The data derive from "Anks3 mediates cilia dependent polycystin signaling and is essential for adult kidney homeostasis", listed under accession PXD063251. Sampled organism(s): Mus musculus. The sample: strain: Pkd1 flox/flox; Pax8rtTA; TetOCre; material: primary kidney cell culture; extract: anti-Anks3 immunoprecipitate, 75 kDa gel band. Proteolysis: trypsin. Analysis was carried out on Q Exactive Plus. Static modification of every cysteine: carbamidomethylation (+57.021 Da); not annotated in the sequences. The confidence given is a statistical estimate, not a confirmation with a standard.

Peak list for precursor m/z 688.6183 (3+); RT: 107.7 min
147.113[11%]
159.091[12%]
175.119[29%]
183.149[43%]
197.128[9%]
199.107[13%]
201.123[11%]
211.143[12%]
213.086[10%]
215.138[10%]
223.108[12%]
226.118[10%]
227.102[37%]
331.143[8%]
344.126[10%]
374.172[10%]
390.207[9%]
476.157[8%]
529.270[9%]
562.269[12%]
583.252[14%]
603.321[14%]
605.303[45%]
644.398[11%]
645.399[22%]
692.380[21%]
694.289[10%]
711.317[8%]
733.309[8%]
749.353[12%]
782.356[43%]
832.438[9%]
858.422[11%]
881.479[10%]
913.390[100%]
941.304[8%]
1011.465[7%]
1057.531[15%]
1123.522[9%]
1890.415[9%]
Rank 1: no reliable match
Precursor neutral mass: 2062.833 Da